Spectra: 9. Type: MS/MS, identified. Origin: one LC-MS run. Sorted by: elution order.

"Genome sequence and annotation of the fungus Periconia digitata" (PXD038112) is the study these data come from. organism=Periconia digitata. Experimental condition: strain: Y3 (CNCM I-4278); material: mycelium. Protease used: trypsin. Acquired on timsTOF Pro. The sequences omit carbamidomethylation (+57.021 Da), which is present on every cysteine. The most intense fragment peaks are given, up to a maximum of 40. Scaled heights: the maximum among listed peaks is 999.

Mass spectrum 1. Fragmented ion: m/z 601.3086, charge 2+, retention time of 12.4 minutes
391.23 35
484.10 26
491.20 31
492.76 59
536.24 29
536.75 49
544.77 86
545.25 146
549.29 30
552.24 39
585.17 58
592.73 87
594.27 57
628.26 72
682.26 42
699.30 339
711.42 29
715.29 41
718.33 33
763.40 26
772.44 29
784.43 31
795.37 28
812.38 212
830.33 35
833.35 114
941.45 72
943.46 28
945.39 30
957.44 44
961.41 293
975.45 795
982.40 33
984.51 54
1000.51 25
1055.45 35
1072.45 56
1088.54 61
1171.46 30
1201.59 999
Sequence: IIYIAHDDNK (99%)
Matched peaks: y4 491.20, y9++ 544.77, y5 628.26, y6 699.30, b6 711.42, y7 812.38, y8-H2O 957.44, y8 975.45, y9 1088.54

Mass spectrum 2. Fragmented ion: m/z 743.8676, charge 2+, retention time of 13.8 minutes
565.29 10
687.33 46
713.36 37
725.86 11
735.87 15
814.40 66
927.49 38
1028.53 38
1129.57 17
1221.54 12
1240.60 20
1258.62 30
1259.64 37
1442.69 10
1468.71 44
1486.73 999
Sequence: LDETTLTHAQETK (99%)
Matched peaks: y10++ 565.29, y12++ 687.33, y6 713.36, y7 814.40, y8 927.49, y9 1028.53, y10 1129.57, y11-H2O 1240.60, y11 1258.62, parent 1486.73

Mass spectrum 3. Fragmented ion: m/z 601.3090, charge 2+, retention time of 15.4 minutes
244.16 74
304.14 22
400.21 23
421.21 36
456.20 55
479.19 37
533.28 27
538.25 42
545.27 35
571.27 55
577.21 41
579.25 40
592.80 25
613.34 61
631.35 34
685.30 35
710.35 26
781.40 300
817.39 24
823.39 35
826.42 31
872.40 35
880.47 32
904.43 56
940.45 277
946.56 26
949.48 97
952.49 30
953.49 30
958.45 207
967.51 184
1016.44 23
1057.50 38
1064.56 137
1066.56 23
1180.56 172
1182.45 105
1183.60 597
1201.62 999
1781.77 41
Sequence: HPSVPLPDDPK (99%)
Matched peaks: y2 244.16, b3-H2O 304.14, b4 421.21, y4-H2O 456.20, internal PLPDD 538.25, y5 571.27, parent-NH3++ 592.80, b6-H2O 613.34, b6 631.35, y7 781.40, y8 880.47, b9-H2O 940.45, y9-H2O 949.48, b9 958.45, y9 967.51, y10 1064.56, parent 1201.62

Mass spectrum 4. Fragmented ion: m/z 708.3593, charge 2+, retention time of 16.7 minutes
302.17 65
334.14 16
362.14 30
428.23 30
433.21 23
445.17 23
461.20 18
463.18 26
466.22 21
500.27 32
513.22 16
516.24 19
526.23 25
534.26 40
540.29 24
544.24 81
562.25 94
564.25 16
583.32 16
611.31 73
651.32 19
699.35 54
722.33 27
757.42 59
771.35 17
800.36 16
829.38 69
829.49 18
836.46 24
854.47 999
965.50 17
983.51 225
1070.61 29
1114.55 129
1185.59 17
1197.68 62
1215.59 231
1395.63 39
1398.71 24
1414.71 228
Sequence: TVTMEPGTVGQAPK (90%)
Matched peaks: b3 302.17, b4 433.21, internal VTME 461.20, y5 500.27, a5 534.26, b5-H2O 544.24, b5 562.25, parent-H2O++ 699.35, y8 757.42, y9-H2O 836.46, y9 854.47, y10-H2O 965.50, y10 983.51, y11 1114.55, y12 1215.59

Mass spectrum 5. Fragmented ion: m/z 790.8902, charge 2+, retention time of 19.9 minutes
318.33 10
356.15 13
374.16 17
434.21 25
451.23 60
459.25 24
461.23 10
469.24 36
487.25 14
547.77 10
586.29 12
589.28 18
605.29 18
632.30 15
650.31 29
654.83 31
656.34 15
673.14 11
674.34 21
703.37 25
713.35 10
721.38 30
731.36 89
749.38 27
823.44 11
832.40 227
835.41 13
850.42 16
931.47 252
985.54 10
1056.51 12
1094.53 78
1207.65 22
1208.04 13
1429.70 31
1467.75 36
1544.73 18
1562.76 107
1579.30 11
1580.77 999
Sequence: GGGTTLYVTGFGHGTR (90%)
Matched peaks: b5-H2O 356.15, b5 374.16, b6-H2O 469.24, b6 487.25, y10++ 547.77, b7-H2O 632.30, b7 650.31, a8 721.38, y7 731.36, b8 749.38, y8 832.40, b9 850.42, y9 931.47, y10 1094.53, parent 1580.77

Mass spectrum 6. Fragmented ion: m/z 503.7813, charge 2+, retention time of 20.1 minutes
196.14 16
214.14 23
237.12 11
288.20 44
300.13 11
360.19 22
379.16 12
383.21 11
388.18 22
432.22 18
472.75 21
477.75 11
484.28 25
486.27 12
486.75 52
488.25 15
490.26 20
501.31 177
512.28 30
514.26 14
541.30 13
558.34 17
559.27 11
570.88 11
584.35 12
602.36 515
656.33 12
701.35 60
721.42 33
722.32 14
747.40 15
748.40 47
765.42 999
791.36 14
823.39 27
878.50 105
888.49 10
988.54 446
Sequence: QIYTNVLR (99%)
Matched peaks: y2 288.20, internal YTN 379.16, y6++ 383.21, b3-NH3 388.18, y4-NH3 484.28, b4-H2O 488.25, y4 501.31, y5-H2O 584.35, y5 602.36, b6-H2O 701.35, y6-H2O 747.40, y6-NH3 748.40, y6 765.42, y7 878.50

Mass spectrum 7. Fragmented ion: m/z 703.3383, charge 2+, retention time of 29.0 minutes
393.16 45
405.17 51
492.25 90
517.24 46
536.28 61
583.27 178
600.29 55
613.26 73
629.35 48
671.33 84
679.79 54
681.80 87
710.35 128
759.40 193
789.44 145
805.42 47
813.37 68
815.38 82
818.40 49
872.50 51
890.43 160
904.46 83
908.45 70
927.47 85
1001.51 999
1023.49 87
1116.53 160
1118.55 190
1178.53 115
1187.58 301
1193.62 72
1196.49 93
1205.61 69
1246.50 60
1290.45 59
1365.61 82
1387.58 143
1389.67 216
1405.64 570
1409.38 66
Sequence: AFADPDAESLIEK (90%)
Matched peaks: b4 405.17, y9-H2O++ 492.25, y7 789.44, y8 904.46, y9 1001.51, y10 1116.53, y11 1187.58

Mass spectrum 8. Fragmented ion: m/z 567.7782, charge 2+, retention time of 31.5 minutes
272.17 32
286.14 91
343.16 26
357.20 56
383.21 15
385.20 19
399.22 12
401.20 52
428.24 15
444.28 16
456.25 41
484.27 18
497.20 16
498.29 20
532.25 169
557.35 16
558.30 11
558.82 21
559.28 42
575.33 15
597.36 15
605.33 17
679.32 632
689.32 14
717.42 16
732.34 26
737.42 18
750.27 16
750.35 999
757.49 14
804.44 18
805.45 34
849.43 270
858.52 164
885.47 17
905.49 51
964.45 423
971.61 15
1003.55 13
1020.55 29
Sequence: GLDVAFMEPR (99%)
Matched peaks: y2 272.17, b3 286.14, y3-H2O 383.21, b4 385.20, y3 401.20, a5 428.24, b5 456.25, y4 532.25, y5 679.32, y6-H2O 732.34, y6 750.35, y7 849.43, y8 964.45

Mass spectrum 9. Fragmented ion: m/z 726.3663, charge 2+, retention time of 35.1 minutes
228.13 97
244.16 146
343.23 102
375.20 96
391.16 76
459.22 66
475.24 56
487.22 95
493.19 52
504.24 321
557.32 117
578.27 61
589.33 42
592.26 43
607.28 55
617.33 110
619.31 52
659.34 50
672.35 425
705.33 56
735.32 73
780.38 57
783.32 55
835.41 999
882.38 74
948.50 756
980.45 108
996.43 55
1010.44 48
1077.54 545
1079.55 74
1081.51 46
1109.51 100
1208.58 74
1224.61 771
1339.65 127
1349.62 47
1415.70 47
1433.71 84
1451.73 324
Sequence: INFELYDDVVPK (99%)
Matched peaks: b2 228.13, y2 244.16, y3 343.23, b3 375.20, b4-NH3 487.22, internal YDDV 493.19, b4 504.24, y5 557.32, a5 589.33, b5 617.33, y6 672.35, b6 780.38, y7 835.41, y8 948.50, b8 1010.44, y9 1077.54, a9 1081.51, b9 1109.51, b10 1208.58, y10 1224.61, parent 1451.73